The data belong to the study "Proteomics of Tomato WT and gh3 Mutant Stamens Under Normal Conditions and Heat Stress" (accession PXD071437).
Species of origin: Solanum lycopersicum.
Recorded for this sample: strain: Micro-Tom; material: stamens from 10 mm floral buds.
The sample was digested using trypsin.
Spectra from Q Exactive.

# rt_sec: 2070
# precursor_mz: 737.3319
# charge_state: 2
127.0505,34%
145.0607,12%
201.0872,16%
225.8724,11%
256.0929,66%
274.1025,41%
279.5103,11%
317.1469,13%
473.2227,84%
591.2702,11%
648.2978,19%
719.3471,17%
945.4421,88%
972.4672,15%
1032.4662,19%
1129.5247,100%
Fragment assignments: 591.2702 [y5], 648.2978 [y6 +G], 719.3471 [y7 +A], 945.4421 [y9 +PE], 473.2227 [y9(2+)], 1032.4662 [y10 +S], 1129.5247 [y11 +P], 145.0607 [b2 +GS], 274.1025 [b3 +E], 127.0505 [b2-18], 256.0929 [b3-18], 201.0872 [EA internal]
Plausible peptides:
1. GSEAPSPEAGPDTMK - 99%
Modified residues: none
Precursor mass error: +2.7 ppm
Species: Solanum lycopersicum
Precursor neutral mass: 1472.649 Da
Residues whose order the peaks leave open: G1-S2, P7-E8, P11-K15